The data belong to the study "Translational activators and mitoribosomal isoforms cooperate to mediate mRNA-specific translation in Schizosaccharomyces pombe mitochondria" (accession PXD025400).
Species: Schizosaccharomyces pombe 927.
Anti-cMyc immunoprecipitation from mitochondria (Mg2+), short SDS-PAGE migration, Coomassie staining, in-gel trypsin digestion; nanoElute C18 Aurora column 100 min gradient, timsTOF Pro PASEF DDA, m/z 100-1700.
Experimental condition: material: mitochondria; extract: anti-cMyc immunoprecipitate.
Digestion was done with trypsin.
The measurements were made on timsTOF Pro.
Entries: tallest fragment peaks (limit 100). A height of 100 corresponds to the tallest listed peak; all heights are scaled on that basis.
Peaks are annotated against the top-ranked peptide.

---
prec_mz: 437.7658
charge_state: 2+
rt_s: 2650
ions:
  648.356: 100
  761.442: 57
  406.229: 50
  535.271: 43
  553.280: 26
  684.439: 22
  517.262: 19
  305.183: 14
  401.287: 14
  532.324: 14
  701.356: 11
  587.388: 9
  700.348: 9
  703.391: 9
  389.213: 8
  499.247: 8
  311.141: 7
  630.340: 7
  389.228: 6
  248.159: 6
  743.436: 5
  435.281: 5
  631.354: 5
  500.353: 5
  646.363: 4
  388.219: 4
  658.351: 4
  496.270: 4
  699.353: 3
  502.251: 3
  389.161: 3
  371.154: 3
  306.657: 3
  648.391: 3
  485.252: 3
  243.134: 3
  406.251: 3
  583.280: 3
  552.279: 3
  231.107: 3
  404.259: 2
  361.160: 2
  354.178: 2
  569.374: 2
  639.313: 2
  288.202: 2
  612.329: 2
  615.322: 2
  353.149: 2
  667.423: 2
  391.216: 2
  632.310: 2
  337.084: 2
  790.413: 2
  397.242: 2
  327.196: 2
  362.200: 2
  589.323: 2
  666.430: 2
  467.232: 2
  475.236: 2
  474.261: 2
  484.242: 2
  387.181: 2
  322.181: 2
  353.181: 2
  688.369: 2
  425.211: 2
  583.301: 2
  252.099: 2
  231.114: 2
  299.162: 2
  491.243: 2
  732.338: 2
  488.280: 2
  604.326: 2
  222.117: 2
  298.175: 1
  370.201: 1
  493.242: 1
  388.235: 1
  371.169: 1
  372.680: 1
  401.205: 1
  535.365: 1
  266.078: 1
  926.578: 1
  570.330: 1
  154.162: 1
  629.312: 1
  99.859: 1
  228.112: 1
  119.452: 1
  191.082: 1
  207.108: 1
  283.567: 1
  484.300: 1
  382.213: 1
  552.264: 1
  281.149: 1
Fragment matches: 243.134 -> internal IE, 248.159 -> y2, 305.183 -> y3, 388.219 -> y4-H2O, 401.205 -> internal IETG, 406.229 -> y4, 517.262 -> y5-H2O, 535.271 -> y5, 630.340 -> y6-H2O, 648.356 -> y6, 743.436 -> y7-H2O, 761.442 -> y7
Top candidate: ILIETGTK - 0.99
Modifications: none
Monoisotopic mass: 873.5171 Da
Matched intensity: 50%
Bond coverage: 6 of 7
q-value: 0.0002
Stretches of unproven order: T7-K8